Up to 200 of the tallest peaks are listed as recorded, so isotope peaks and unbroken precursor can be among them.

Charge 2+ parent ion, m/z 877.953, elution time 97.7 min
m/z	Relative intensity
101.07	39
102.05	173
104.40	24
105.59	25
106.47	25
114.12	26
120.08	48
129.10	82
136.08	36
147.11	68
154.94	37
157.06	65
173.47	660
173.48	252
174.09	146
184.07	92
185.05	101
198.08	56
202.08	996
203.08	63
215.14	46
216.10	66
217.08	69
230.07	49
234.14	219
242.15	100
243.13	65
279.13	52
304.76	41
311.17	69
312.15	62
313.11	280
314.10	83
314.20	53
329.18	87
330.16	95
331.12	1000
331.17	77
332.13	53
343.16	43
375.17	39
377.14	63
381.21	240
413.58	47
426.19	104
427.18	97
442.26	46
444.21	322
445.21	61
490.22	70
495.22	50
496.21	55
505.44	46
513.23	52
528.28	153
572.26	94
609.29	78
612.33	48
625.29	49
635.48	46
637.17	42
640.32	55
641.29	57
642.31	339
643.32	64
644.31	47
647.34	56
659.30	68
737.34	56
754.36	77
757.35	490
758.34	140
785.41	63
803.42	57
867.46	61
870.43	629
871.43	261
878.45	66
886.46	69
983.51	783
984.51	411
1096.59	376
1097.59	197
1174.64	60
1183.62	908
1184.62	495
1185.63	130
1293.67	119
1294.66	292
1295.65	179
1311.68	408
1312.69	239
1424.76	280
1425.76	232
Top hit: NSELQSLLLDNFFSK
How sure: confident
Modified residues: none; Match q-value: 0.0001; Taxon: Labeo rohita
Fragment matches: 101.07 imm(Q), 102.05 imm(E), 120.08 imm(F), 129.10 y1-H2O, 147.11 y1, 174.09 a2, 184.07 b2-H2O, 185.05 b2-NH3, 198.08 int. QS-H2O, 202.08 b2, 203.08 b2 M+1, 215.14 int. EL-CO, 216.10 int. QS, 217.08 int. SE, 230.07 int. DN, 234.14 y2, 242.15 int. LQ, 243.13 int. EL, 311.17 int. LQS-H2O, 312.15 int. SEL-H2O, 313.11 b3-H2O, 314.10 b3-NH3, 314.20 int. SLL, 329.18 int. LQS, 330.16 int. SEL, 331.12 b3, 332.13 b3 M+1, 343.16 int. LDN, 377.14 int. DNF, 381.21 y3, 426.19 b4-H2O, 427.18 b4-NH3, 442.26 int. LQSL, 444.21 b4, 445.21 b4 M+1, 490.22 int. LDNF, 528.28 y4, 572.26 b5, 625.29 y5-NH3, 641.29 b6-H2O, 642.31 y5, 643.32 y5 M+1, 647.34 y11-H2O++, 754.36 b7-H2O, 757.35 y6, 758.34 y6 M+1, 870.43 y7, 871.43 y7 M+1, 983.51 y8, 984.51 y8 M+1, 1096.59 y9, 1097.59 y9 M+1, 1183.62 y10, 1184.62 y10 M+1, 1185.63 y10 M+2, 1293.67 y11-H2O, 1294.66 y11-NH3, 1295.65 y11-NH3 M+1, 1311.68 y11, 1312.69 y11 M+1, 1424.76 y12, 1425.76 y12 M+1

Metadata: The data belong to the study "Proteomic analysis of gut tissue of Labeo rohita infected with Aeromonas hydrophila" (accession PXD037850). Sample origin: Labeo rohita. The sample: material: intestine tissue; treatment: vehicle (PBS injection); time: 48 hours post infection. Proteolytic enzyme: trypsin. The peptide ions were fragmented by HCD; the mass spectrometer was Orbitrap Fusion.